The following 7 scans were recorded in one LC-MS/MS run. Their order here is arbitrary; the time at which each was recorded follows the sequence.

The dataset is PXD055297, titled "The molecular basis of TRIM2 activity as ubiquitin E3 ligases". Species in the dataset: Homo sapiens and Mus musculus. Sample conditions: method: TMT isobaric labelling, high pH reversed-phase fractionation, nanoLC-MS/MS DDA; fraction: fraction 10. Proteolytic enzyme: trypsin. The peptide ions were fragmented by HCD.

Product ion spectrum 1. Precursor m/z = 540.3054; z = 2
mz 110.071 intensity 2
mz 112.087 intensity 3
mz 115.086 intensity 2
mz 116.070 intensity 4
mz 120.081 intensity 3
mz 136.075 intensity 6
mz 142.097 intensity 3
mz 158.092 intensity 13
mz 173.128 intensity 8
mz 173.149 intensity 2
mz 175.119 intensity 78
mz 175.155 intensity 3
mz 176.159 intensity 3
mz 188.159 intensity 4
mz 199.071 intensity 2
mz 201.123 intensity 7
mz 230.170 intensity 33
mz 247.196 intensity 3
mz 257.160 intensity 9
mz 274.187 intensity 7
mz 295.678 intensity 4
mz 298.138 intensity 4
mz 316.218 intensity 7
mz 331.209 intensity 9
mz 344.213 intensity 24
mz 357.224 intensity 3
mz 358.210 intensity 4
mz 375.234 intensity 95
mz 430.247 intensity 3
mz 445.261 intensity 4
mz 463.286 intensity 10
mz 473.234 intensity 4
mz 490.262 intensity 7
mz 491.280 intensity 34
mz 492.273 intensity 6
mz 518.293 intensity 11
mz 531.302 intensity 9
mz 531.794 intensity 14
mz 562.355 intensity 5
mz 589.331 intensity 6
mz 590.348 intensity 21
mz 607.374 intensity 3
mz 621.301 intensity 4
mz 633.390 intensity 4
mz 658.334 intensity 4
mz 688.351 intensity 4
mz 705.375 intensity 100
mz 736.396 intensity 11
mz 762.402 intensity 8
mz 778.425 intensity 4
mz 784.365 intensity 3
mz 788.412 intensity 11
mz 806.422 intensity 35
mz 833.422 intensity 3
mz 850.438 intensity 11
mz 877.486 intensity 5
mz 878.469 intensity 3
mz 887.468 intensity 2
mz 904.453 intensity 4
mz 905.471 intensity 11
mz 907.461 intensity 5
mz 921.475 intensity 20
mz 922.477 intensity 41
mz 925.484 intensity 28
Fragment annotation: y1 +R at 175.119; y2 +V at 274.187; y3 +T at 375.234; y4 +D at 490.262; y5 +V at 589.331; y6 +F at 736.396; b1 +[TMT6plex]-N at 344.213; b2 +F at 491.280; b3 +V at 590.348; b4 +D at 705.375; b5 +T at 806.422; y1-NH3 at 158.092; y2-NH3 at 257.160; y3-H2O at 357.224; y3-NH3 at 358.210; y4-NH3 at 473.234; b4-NH3 at 688.351; b5-H2O at 788.412; a1 at 316.218; a2 at 463.286; a3 at 562.355; a5 at 778.425; precursor-H2O 2+ at 531.302; precursor-NH3 2+ at 531.794; int. TV-CO at 173.128; int. TV at 201.123; immonium R-NH3 at 112.087; immonium F at 120.081; intact tag at 230.170
Call: [TMT6plex]-NFVDTVR (confidence 99%)
tR = 40.3 min

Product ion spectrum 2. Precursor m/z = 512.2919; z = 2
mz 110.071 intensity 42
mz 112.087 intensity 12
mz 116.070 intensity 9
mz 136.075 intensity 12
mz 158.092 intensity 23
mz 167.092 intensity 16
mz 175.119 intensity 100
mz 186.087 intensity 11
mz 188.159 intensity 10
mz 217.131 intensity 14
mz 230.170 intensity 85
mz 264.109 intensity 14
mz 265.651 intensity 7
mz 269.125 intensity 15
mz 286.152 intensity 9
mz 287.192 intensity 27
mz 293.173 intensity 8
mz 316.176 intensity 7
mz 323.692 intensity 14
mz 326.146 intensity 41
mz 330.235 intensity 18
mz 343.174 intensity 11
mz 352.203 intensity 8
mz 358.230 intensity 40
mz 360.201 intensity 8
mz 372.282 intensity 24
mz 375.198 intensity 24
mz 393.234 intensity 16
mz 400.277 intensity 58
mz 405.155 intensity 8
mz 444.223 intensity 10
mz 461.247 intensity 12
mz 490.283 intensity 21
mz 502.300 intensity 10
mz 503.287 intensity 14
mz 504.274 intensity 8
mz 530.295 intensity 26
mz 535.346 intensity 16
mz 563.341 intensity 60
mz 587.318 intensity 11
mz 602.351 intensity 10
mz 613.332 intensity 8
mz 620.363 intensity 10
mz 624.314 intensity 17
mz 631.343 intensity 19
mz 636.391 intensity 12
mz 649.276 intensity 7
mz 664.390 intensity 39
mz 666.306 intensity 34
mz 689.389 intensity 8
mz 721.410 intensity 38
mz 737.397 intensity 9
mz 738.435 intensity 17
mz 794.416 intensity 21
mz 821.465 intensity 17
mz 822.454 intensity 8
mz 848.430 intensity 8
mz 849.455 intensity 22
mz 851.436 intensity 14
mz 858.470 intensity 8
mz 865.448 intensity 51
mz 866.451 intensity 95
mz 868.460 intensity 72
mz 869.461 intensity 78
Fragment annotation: y1 +R at 175.119; y3 +GQ at 360.201; y4 +T at 461.247; y5 +Y at 624.314; y6 +L at 737.397; b1 +[TMT6plex]-G at 287.192; b2 +L at 400.277; b3 +Y at 563.341; b4 +T at 664.390; b5 +G at 721.410; y1-NH3 at 158.092; y2-NH3 at 286.152; y3-NH3 at 343.174; y4-NH3 at 444.223; a2 at 372.282; a3 at 535.346; a4 at 636.391; precursor-H2O 2+ at 503.287; immonium R-NH3 at 112.087; immonium Y at 136.075; intact tag at 230.170
Call: [TMT6plex]-GLYTGQR (confidence 99%)
tR = 24.5 min

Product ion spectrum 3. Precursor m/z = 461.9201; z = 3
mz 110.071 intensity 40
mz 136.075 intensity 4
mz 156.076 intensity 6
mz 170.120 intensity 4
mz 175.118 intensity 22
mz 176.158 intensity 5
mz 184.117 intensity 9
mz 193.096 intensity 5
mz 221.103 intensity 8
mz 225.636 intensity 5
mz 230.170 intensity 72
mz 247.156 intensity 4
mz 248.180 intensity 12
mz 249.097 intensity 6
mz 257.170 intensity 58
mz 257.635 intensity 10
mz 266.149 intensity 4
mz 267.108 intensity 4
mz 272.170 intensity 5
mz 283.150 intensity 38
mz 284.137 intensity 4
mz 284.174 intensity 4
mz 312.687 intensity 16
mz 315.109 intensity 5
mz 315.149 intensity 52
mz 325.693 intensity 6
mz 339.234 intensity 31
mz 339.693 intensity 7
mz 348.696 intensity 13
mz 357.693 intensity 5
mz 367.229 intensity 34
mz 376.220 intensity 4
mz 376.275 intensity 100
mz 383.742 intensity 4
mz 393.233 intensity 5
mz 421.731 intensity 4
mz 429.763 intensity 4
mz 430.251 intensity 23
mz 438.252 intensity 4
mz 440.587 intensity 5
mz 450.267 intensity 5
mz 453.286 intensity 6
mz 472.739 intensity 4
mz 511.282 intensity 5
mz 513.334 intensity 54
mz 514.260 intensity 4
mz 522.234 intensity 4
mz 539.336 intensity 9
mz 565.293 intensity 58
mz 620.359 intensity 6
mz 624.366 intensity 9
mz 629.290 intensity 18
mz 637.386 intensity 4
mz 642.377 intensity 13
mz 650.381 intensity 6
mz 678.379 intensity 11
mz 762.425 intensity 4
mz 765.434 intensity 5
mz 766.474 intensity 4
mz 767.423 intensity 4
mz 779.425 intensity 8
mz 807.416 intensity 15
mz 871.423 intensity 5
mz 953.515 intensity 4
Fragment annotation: y1 +K[TMT6plex] at 376.275; y2 +H at 513.334; y2 2+ at 257.170; y3 +E at 642.377; b1 +[TMT6plex]-H at 367.229; b1 2+ at 184.117; b2 +M[Oxidation] at 514.260; b2 2+ at 257.635; b3 +D at 629.290; b3 2+ at 315.149; b5 +LE at 871.423; y3-H2O at 624.366; y3-H2O 2+ at 312.687; b2-CH4SO at 450.267; b3-CH4SO at 565.293; b4-CH4SO at 678.379; b5-CH4SO at 807.416; a1 at 339.234; precursor-CH4SO 3+ at 440.587; int. EH-H2O at 249.097; int. EH at 267.108; immonium H at 110.071; intact tag at 230.170
Call: [TMT6plex]-HM[Oxidation]DLEHK[TMT6plex] (confidence 99%)
tR = 18.0 min

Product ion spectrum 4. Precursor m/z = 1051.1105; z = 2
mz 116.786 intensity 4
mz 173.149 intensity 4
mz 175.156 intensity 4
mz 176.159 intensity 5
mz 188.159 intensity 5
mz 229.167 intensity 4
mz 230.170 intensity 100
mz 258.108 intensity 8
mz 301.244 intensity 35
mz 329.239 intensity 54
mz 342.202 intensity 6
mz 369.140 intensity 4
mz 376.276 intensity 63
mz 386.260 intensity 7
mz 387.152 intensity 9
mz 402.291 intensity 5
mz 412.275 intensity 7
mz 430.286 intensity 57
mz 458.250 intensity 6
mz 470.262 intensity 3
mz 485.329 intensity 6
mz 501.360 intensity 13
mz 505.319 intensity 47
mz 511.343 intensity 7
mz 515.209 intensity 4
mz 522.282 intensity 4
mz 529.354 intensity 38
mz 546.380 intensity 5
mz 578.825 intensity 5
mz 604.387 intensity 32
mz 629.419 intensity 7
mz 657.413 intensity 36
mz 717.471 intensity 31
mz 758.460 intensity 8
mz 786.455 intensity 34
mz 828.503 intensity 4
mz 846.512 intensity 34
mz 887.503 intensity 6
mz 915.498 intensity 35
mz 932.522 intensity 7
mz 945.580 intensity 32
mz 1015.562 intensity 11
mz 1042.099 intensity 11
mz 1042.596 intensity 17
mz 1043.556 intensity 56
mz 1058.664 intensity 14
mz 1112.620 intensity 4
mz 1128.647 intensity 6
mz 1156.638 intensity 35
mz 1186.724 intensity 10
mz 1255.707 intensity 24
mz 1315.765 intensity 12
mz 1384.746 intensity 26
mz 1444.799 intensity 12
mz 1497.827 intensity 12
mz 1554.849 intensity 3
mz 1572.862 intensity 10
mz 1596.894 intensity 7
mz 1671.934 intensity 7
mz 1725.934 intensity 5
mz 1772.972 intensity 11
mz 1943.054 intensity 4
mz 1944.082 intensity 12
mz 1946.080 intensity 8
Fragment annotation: y1 +K[TMT6plex] at 376.276; y2 +E at 505.319; y3 +V at 604.387; y4 +L at 717.471; y5 +E at 846.512; y6 +V at 945.580; y7 +I at 1058.664; y8 +Q at 1186.724; y9 +E at 1315.765; y10 +E at 1444.799; y11 +Q at 1572.862; y12 +V at 1671.934; y13 +T at 1772.972; b1 +[TMT6plex]-V at 329.239; b2 +T at 430.286; b3 +V at 529.354; b4 +Q at 657.413; b5 +E at 786.455; b6 +E at 915.498; b7 +Q at 1043.556; b8 +I at 1156.638; b9 +V at 1255.707; b10 +E at 1384.746; b11 +L at 1497.827; b12 +V at 1596.894; b13 +E at 1725.934; y5-H2O at 828.503; y11-H2O at 1554.849; b2-H2O at 412.275; b3-H2O at 511.343; a1 at 301.244; a2 at 402.291; a3 at 501.360; a4 at 629.419; a5 at 758.460; a6 at 887.503; a7 at 1015.562; a8 at 1128.647; precursor-H2O 2+ at 1042.099; precursor-NH3 2+ at 1042.596; int. QE at 258.108; int. IVE at 342.202; int. QEE-H2O at 369.140; int. QEE at 387.152; int. EQIV at 470.262; int. QEEQ at 515.209; intact tag at 230.170
Call: [TMT6plex]-VTVQEEQIVELVEK[TMT6plex] (confidence 99%)
tR = 86.3 min

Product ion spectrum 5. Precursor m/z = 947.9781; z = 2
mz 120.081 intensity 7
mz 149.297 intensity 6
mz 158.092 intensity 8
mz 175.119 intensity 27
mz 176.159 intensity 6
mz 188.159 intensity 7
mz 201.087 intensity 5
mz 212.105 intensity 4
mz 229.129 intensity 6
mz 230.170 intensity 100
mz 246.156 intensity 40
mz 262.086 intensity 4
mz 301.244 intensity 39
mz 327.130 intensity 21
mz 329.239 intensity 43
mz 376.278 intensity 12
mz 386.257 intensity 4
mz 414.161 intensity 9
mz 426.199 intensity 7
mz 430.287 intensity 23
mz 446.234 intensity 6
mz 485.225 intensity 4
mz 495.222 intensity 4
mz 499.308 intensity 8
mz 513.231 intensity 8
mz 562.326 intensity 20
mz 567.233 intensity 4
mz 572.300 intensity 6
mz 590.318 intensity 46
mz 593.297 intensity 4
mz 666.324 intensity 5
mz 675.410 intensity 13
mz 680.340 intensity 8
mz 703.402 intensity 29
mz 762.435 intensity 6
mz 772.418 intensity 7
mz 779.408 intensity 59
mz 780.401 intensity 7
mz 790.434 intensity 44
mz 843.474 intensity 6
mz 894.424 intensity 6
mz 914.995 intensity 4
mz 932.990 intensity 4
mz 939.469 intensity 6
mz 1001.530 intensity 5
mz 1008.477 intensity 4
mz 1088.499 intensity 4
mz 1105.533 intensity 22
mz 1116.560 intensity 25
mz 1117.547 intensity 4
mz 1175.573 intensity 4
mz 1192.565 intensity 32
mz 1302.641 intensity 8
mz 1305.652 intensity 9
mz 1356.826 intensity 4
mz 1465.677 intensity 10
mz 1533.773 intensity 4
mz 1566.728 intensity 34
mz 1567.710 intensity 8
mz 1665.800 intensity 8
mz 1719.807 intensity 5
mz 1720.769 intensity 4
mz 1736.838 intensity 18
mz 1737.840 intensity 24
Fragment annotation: y1 +R at 175.119; y2 +A at 246.156; y4 +AE at 446.234; y5 +F at 593.297; y6 +S at 680.340; y7 +V at 779.408; y8 +D at 894.424; y9 +N at 1008.477; y10 +P at 1105.533; y11 +S at 1192.565; y12 +I at 1305.652; y13 +C[Carbamidomethyl] at 1465.677; y14 +T at 1566.728; b1 +[TMT6plex]-V at 329.239; b2 +T at 430.287; b3 +C[Carbamidomethyl] at 590.318; b4 +I at 703.402; b5 +S at 790.434; b7 +PN at 1001.530; b8 +D at 1116.560; b10 +VS at 1302.641; y1-NH3 at 158.092; y2-NH3 at 229.129; y10-NH3 at 1088.499; b3-H2O at 572.300; b5-H2O at 772.418; a1 at 301.244; a3 at 562.326; a4 at 675.410; a5 at 762.435; precursor-NH3 2+ at 939.469; int. AE at 201.087; int. PN at 212.105; int. TC[Carbamidomethyl] at 262.086; int. PND at 327.130; int. SPND at 414.161; int. PNDV at 426.199; int. PNDVS at 513.231; immonium F at 120.081; intact tag at 230.170
Call: [TMT6plex]-VTC[Carbamidomethyl]ISPNDVSFAEAR (confidence 99%)
tR = 62.7 min

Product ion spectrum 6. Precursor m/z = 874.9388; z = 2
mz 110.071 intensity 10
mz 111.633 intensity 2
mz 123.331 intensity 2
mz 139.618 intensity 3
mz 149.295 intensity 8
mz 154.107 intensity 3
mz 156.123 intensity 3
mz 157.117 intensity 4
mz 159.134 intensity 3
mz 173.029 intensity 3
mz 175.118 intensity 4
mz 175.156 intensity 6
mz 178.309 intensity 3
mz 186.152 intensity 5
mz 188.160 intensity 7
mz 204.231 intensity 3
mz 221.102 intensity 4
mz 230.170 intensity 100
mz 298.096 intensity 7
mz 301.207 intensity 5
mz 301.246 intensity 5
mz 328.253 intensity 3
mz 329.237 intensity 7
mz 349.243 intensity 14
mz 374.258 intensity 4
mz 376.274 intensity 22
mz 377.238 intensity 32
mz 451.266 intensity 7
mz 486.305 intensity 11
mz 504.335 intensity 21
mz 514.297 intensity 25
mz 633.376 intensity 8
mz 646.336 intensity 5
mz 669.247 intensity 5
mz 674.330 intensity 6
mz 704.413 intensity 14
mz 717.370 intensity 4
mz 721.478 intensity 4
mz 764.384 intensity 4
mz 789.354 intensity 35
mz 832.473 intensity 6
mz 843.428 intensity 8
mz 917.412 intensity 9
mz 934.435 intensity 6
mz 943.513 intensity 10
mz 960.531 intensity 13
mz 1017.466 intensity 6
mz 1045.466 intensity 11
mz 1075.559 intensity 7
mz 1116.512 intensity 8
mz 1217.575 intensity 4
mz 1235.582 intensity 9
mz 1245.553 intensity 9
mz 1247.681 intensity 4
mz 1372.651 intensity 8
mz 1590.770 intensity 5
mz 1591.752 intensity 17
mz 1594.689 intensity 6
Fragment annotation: y1 +K[TMT6plex] at 376.274; y2 +Q at 504.335; y3 +E at 633.376; y4 +A at 704.413; y5 +Q at 832.473; y6 +Q at 960.531; y7 +D at 1075.559; y8 +C[Carbamidomethyl] at 1235.582; y9 +H at 1372.651; b1 +[TMT6plex]-F at 377.238; b2 +H at 514.297; b3 +C[Carbamidomethyl] at 674.330; b4 +D at 789.354; b5 +Q at 917.412; b6 +Q at 1045.466; b7 +A at 1116.512; b8 +E at 1245.553; y6-NH3 at 943.513; y8-H2O at 1217.575; a1 at 349.243; a2 at 486.305; a3 at 646.336; int. HC[Carbamidomethyl] at 298.096; immonium H at 110.071; intact tag at 230.170
Call: [TMT6plex]-FHC[Carbamidomethyl]DQQAEQK[TMT6plex] (confidence 99%)
tR = 22.8 min

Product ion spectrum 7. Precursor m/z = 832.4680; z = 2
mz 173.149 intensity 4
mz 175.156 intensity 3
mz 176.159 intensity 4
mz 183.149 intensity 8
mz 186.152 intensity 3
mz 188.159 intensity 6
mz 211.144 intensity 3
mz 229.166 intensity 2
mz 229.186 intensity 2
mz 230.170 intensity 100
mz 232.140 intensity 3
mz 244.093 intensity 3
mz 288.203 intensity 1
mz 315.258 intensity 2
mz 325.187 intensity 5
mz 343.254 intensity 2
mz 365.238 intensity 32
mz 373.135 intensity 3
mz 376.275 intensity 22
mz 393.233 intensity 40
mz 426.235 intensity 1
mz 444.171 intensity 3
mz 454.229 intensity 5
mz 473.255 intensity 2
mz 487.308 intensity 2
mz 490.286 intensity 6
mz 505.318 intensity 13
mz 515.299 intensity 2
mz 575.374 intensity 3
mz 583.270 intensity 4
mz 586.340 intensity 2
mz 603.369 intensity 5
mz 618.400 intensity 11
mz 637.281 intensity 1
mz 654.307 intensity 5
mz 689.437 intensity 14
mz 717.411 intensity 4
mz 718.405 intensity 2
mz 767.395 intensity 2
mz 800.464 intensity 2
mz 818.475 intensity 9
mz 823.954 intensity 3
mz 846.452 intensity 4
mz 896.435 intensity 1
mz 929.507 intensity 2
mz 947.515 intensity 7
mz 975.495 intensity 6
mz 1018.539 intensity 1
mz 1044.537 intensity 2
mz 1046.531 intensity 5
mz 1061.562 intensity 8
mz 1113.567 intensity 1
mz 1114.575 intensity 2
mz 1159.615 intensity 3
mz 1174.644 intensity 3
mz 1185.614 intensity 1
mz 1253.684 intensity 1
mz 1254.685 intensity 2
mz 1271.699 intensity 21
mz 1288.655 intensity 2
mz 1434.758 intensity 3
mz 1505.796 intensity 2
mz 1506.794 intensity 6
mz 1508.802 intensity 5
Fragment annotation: y1 +K[TMT6plex] at 376.275; y2 +E at 505.318; y3 +L at 618.400; y4 +A at 689.437; y5 +E at 818.475; y6 +E at 947.515; y7 +N at 1061.562; y8 +I at 1174.644; y9 +P at 1271.699; b1 +[TMT6plex]-Y at 393.233; b2 +P at 490.286; b3 +I at 603.369; b4 +N at 717.411; b5 +E at 846.452; b6 +E at 975.495; b7 +A at 1046.531; b8 +L at 1159.615; b9 +E at 1288.655; y2-H2O at 487.308; y5-H2O at 800.464; y6-H2O at 929.507; y7-NH3 at 1044.537; y9-H2O at 1253.684; y9-NH3 at 1254.685; a1 at 365.238; a3 at 575.374; a7 at 1018.539; precursor-NH3 2+ at 823.954; int. PI-CO at 183.149; int. PI at 211.144; int. NE at 244.093; int. PIN at 325.187; int. NEE at 373.135; int. NEEA at 444.171; int. PINE at 454.229; int. PINEE at 583.270; int. PINEEA at 654.307; intact tag at 230.170
Call: [TMT6plex]-YPINEEALEK[TMT6plex] (confidence 99%)
tR = 58.9 min